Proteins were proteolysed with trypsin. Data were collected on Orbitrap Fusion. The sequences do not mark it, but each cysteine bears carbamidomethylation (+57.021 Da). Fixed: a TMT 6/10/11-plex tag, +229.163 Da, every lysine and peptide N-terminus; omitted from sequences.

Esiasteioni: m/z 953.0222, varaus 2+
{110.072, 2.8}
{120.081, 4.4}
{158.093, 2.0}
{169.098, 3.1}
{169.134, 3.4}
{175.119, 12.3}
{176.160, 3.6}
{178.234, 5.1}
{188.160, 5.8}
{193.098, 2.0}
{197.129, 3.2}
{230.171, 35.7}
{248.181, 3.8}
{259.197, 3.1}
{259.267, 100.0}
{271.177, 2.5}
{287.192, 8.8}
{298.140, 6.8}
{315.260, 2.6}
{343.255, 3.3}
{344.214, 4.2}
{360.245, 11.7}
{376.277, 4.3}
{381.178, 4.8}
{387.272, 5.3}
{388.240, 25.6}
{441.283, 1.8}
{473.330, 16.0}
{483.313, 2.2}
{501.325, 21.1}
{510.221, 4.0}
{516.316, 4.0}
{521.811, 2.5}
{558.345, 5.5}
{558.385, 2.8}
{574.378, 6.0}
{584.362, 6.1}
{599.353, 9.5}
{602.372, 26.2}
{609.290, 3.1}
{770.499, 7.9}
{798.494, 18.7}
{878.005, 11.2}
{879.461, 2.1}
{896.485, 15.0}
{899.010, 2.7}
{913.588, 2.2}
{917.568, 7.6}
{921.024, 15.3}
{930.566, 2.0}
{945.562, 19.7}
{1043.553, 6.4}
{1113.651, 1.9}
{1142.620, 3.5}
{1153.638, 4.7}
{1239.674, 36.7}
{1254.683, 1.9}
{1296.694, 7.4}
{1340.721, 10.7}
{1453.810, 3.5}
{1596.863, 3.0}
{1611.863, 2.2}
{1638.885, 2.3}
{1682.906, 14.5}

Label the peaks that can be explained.
ion	m/z
y1	175.119
y3	387.272
y4	516.316
b1	287.192
b2	388.240
b3	501.325
b4	602.372
b6	798.494
b7	945.562
b9	1113.651
y1-NH3	158.093
y2-NH3	271.177
y5-CH4SO	599.353
y8-CH4SO	896.485
y9-CH4SO	1043.553
y10-CH4SO	1142.620
y11-CH4SO	1239.674
y12-CH4SO	1340.721
y13-CH4SO	1453.810
b3-H2O	483.313
b4-H2O	584.362
a1	259.197
a2	360.245
a3	473.330
a4	574.378
a6	770.499
a7	917.568
p-CH4SO++	921.024
internal PAE	298.140
immonium F	120.081
intact tag	230.171

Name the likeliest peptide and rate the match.
GTITPVFPAEM[Oxidation]EVLR, firm

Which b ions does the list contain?
b1, b2, b3, b4, b6, b7 and b9.

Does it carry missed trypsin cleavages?
No, none.

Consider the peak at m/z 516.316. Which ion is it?
m/z 516.316 represents y4, namely the last 4 residues (EVLR), charge 1+.

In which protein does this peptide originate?
Spore coat protein P (cotP, P96698), residues 81 to 95.